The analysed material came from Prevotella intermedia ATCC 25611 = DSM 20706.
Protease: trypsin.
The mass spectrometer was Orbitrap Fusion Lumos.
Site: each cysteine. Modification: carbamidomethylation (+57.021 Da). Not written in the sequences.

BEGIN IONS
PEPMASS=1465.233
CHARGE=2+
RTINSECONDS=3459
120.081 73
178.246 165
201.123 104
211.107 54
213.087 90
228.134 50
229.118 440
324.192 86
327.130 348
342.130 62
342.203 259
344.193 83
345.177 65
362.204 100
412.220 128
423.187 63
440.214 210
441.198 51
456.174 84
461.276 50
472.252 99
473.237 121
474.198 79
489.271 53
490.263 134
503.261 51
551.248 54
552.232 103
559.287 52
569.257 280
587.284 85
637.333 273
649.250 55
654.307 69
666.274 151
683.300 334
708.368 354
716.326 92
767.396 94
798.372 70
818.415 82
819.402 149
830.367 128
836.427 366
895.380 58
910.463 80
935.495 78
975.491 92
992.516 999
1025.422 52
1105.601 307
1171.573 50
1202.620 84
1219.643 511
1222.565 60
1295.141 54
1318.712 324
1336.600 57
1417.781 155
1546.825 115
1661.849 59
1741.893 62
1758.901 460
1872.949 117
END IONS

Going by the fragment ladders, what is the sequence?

The neutral mass is 2928.451 Da for the 2+ precursor at m/z 1465.233.

y series, reading in from the C-terminus, initial value water plus a proton (19.018):
y? 362.204: +343.186 = residues left unassigned
y? 490.263: +128.059 = Q
y? 637.333: +147.070 = F
y? 708.368: +71.035 = A
y? 836.427: +128.059 = Q
y? 935.495: +99.068 = V
y? 992.516: +57.021 = G
y? 1105.601: +113.085 = L/I
y? 1219.643: +114.042 = N
y? 1318.712: +99.069 = V
y? 1417.781: +99.069 = V
y? 1546.825: +129.044 = E
y? 1661.849: +115.024 = D
y? 1758.901: +97.052 = P
y? 1872.949: +114.048 = N
From the end of the y ladder to the whole peptide (MH+): 1056.51 = residues left unassigned

b series, N-terminal residue first, counted from a proton (1.007):
b2 229.118: +228.111 = a gap, perhaps D + L/I, or E + V, or M + P
b3 342.203: +113.085 = L/I
b4 489.271: +147.068 = F
b? 1171.573: +682.302 = residues left unassigned

Between the cleavages of b 489.271 and y 1872.949, by the precursor mass: 568.25 = residues left unassigned

These steps get as far as <gap 228.111>LF<gap 568.25>NPDEVVNLGVQAFQ<gap 343.186>, leaving the gaps open. Any L could be I.

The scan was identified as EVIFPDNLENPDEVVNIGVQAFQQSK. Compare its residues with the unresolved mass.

- EV: calculated 228.111, observed 228.111
- PDNLE: calculated 568.249, observed 568.25
- QSK: calculated 343.186, observed 343.186
Peptide mass: 2928.451 Da (calculated).

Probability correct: 99%
Ions assigned: 120.081 [immonium F]; 201.123 [a2]; 211.107 [b2-H2O]; 213.087 [int. PD]; 228.134 [int. NL]; 229.118 [b2]; 324.192 [b3-H2O]; 327.130 [int. PDN]; 342.130 [int. PDE]; 342.203 [b3]; 344.193 [y3-H2O]; 345.177 [y3-NH3]; 362.204 [y3]; 440.214 [int. PDNL]; 441.198 [int. PDEV]; 456.174 [int. ENPD]; 461.276 [a4]; 472.252 [y4-H2O]; 473.237 [y4-NH3]; 474.198 [int. FPDN]; 489.271 [b4]; 490.263 [y4]; 569.257 [int. PDNLE]; 637.333 [y5]; 654.307 [int. PDEVVN]; 683.300 [int. PDNLEN]; 708.368 [y6]; 798.372 [b7-NH3]; 818.415 [y7-H2O]; 819.402 [y7-NH3]; 836.427 [y7]; 910.463 [b8-H2O]; 935.495 [y8]; 975.491 [y9-NH3]; 992.516 [y9]; 1105.601 [y10]; 1171.573 [b10]; 1202.620 [y11-NH3]; 1219.643 [y11]; 1318.712 [y12]; 1417.781 [y13]; 1546.825 [y14]; 1661.849 [y15]; 1758.901 [y16]; 1872.949 [y17]